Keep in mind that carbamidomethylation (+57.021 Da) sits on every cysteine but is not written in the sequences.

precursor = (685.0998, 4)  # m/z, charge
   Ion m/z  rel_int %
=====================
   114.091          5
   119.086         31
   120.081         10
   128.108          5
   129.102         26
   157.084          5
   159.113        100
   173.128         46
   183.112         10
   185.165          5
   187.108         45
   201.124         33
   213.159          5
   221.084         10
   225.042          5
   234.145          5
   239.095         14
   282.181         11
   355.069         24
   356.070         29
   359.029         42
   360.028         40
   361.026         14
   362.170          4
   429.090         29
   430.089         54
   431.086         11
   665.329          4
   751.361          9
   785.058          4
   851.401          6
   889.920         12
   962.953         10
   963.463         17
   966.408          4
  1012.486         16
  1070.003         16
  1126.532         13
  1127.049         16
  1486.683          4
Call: SVVTVIDVFYKYTKQDGECGTLSK (fairly high)
Elemental formula: C122H193N29O40S; Matched intensity: 38%; Backbone bonds with an ion: 10 of 23; From protein: Filaggrin-2 (FLG2, Q5D862); Position in protein: 7-30; Taxon: Homo sapiens; Neutral mass: 2736.370 Da; Residues whose order the peaks leave open: S1-V2, V3-V5, F9-K11, Y12-Q15, G17-E18, C19-L22, S23-K24
Ion assignments:
234.145: y2
665.329: y6
851.401: y8
966.408: y9
1486.683: y13
962.953: y16++
1012.486: y17++
1070.003: y18++
1126.532: y19++
751.361: y19+++
187.108: b2
129.102: y1-H2O
159.113: a2
362.170: internal DVF
120.081: F immonium
963.463: y16++ isotope

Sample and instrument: The sample was sourced from Homo sapiens. Sample details: material: peripheral blood mononuclear cells; treatment: inflammatory stimulation plus dexamethasone; extract: nuclear proteins; method: Q Exactive LC-MS/MS. Digest: trypsin. How were the ions fragmented? By HCD.